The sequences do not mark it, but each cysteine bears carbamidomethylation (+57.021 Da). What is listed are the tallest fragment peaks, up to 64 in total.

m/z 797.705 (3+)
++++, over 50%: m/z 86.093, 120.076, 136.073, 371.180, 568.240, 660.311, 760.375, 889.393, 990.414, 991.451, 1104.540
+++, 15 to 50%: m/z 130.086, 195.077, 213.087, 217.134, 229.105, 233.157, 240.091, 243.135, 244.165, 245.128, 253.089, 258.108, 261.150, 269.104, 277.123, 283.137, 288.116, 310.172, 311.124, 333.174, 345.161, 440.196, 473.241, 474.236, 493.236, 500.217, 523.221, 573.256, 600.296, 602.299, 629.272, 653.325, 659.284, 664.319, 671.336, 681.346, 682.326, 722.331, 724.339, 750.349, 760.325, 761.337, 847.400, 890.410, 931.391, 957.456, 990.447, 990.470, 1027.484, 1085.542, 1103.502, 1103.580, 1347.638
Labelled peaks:
y_2	310.172
y_3	473.241
y_7	889.393
y_8	990.447
y_11	1347.638
b_4	568.240
y_1-NH3	130.086
y_14-NH3++	847.400
imm Y	136.073
Peptide call: FYQEIFESPFLTETGEYYK
Assignment confidence: fairly confident
Formula: C115H155N21O35; Share of listed intensity explained: 19%; Bonds covered: 6 of 18; Protein match: Cullin-2 (CUL2, Q13617); Residues: 202-220; Observed mass: 2390.093 Da; Residues whose order the peaks leave open: F1-E4, I5-S8, P9-L11, E13-E16, Y18-K19

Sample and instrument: Sample species: Homo sapiens. The proteins underwent trypsin digestion. The peptides were measured on TripleTOF 5600.